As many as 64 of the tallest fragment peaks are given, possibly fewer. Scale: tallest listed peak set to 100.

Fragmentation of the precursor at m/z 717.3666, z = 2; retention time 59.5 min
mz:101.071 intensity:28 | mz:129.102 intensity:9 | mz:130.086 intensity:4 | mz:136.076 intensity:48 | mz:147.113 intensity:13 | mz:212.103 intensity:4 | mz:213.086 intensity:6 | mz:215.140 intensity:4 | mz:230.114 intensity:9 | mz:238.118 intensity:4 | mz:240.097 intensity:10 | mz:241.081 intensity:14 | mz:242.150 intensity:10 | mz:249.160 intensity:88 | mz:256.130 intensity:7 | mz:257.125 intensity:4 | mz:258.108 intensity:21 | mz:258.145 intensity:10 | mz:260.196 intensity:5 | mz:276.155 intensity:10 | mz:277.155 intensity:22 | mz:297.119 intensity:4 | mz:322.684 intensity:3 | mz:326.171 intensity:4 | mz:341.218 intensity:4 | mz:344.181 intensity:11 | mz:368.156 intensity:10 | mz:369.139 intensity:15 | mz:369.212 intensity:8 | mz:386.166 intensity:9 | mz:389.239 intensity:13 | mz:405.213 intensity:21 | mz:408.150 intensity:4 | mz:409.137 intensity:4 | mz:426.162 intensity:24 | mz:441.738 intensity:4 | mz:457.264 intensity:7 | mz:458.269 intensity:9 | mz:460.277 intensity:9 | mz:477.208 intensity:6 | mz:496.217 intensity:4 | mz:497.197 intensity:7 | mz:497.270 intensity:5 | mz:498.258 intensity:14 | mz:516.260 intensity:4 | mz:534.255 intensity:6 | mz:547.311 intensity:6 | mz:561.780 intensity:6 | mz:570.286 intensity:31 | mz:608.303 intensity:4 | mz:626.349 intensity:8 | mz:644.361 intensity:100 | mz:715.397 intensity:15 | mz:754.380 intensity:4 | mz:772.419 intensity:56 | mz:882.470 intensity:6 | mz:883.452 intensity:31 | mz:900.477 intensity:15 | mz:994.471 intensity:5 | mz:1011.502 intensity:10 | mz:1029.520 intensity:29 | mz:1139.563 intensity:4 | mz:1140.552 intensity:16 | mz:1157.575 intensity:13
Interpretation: YIQEQGAPSALEK
Match confidence: confident, 99%
Mass error: -0.8 ppm; Share of listed intensity explained: 80%; Bond coverage: 11 of 12; Order taken from the database: Y1-I2
Interpreted peaks:
mz:101.071 intensity:28 ann:immonium Q | mz:129.102 intensity:9 ann:y1-H2O | mz:130.086 intensity:4 ann:y1-NH3 | mz:136.076 intensity:48 ann:immonium Y | mz:147.113 intensity:13 ann:y1 | mz:212.103 intensity:4 ann:? | mz:213.086 intensity:6 ann:? | mz:215.140 intensity:4 ann:? | mz:230.114 intensity:9 ann:internal-QE-CO | mz:238.118 intensity:4 ann:internal-APS-H2O | mz:240.097 intensity:10 ann:internal-QE-H2O | mz:241.081 intensity:14 ann:? | mz:242.150 intensity:10 ann:internal-IQ | mz:249.160 intensity:88 ann:a2 | mz:256.130 intensity:7 ann:internal-APS | mz:257.125 intensity:4 ann:internal-QGA | mz:258.108 intensity:21 ann:internal-QE | mz:258.145 intensity:10 ann:y2-H2O | mz:260.196 intensity:5 ann:? | mz:276.155 intensity:10 ann:y2 | mz:277.155 intensity:22 ann:b2 | mz:297.119 intensity:4 ann:? | mz:322.684 intensity:3 ann:y6++ | mz:326.171 intensity:4 ann:? | mz:341.218 intensity:4 ann:? | mz:344.181 intensity:11 ann:? | mz:368.156 intensity:10 ann:internal-QEQ-H2O | mz:369.139 intensity:15 ann:? | mz:369.212 intensity:8 ann:internal-PSAL | mz:386.166 intensity:9 ann:internal-QEQ | mz:389.239 intensity:13 ann:y3 | mz:405.213 intensity:21 ann:b3 | mz:408.150 intensity:4 ann:? | mz:409.137 intensity:4 ann:? | mz:426.162 intensity:24 ann:? | mz:441.738 intensity:4 ann:y9-H2O++ | mz:457.264 intensity:7 ann:? | mz:458.269 intensity:9 ann:? | mz:460.277 intensity:9 ann:y4 | mz:477.208 intensity:6 ann:? | mz:496.217 intensity:4 ann:? | mz:497.197 intensity:7 ann:? | mz:497.270 intensity:5 ann:? | mz:498.258 intensity:14 ann:internal-PSALE | mz:516.260 intensity:4 ann:? | mz:534.255 intensity:6 ann:b4 | mz:547.311 intensity:6 ann:y5 | mz:561.780 intensity:6 ann:? | mz:570.286 intensity:31 ann:y11-H2O++ | mz:608.303 intensity:4 ann:? | mz:626.349 intensity:8 ann:y6-H2O | mz:644.361 intensity:100 ann:y6 | mz:715.397 intensity:15 ann:y7 | mz:754.380 intensity:4 ann:? | mz:772.419 intensity:56 ann:y8 | mz:882.470 intensity:6 ann:y9-H2O | mz:883.452 intensity:31 ann:y9-NH3 | mz:900.477 intensity:15 ann:y9 | mz:994.471 intensity:5 ann:? | mz:1011.502 intensity:10 ann:y10-H2O | mz:1029.520 intensity:29 ann:y10 | mz:1139.563 intensity:4 ann:y11-H2O | mz:1140.552 intensity:16 ann:? | mz:1157.575 intensity:13 ann:y11

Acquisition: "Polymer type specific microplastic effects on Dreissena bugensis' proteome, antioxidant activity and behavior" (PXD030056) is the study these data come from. Sample origin: Dreissena rostriformis bugensis. The sample: material: digestive gland. The digest was prepared with trypsin. Data were collected on Q Exactive HF-X.